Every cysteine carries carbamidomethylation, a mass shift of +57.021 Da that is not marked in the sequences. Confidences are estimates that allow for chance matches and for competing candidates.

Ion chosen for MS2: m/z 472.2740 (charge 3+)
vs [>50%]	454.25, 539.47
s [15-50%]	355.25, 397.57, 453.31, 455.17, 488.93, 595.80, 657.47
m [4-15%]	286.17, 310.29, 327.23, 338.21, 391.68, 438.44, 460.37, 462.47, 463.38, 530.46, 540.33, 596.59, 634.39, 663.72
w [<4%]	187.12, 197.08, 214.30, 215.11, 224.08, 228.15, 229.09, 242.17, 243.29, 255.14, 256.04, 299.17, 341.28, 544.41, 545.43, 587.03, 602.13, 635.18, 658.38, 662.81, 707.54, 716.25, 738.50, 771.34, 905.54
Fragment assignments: 738.50: y6, 438.44: y7 2+ +H, 488.93: y8 2+ +T, 539.47: y9 2+ +T, 595.80: y10 2+ +I, 338.21: b3 +[Gln->pyro-Glu]-QII, 905.54: b8, 453.31: b8 2+, 530.46: y9-H2O 2+, 587.03: y10-H2O 2+, 197.08: a2, 310.29: a3, 397.57: y10 3+ or y3
Putative IDs:
* [Gln->pyro-Glu]-QIITTHIDILHK, 0.99
Modifications: cyclisation to pyroglutamate on the N-terminus
Elemental formula: C65H107N17O18
Precursor neutral mass: 1413.800 Da

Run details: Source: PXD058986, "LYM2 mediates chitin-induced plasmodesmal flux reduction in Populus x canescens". Taxonomy: Populus tremula x Populus alba. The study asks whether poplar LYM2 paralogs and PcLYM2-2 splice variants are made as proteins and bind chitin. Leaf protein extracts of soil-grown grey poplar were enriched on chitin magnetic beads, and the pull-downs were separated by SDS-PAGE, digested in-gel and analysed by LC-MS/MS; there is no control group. Leaf extract chitin magnetic-bead pull-down, SDS-PAGE, excised gel region in-gel trypsin digest, C18 stage tip; nanoLC on Acclaim PepMap RSLC, Orbitrap Velos Pro, data-dependent top15 CID in ion trap (MaxQuant peak lists). The sample was digested using trypsin. MS used: LTQ Orbitrap Velos. Fragment tolerance: 0.5 m/z.